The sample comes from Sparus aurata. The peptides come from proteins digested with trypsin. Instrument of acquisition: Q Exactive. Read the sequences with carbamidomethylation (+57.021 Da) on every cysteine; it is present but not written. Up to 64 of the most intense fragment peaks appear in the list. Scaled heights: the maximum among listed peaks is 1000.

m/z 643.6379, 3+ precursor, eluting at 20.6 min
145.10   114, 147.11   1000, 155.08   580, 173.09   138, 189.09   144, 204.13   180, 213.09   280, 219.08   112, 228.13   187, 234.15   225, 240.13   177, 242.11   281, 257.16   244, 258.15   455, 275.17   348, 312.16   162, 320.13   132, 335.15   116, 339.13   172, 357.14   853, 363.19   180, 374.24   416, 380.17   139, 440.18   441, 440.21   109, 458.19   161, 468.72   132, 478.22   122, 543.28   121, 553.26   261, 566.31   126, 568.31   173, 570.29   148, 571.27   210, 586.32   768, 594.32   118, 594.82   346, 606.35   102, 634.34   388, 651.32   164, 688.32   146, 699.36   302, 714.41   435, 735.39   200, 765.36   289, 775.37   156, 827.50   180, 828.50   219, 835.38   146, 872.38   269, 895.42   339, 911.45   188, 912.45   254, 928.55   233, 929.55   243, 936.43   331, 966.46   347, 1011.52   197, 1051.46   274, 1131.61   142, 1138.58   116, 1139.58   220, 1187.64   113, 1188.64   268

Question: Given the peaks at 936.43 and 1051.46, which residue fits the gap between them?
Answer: The residue matching the gap of 115.03 is aspartate (D), residue mass 115.03.

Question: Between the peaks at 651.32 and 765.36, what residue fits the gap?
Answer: The difference is 114.04, which corresponds to asparagine (N), residue mass 114.04.

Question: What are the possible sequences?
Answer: ANGHASINIDTNKDDTDK, very high

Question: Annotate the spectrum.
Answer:
m/z 147.11: y1
m/z 363.19: y3
m/z 478.22: y4
m/z 835.38: y7
m/z 936.43: y8
m/z 468.72: y8^2
m/z 1051.46: y9
m/z 775.37: y14^2
m/z 380.17: b4
m/z 651.32: b7
m/z 765.36: b8
m/z 173.09: y3-18^2

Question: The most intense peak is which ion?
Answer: The identity of the m/z 147.11 peak is y1: the last residue (K), charge 1+.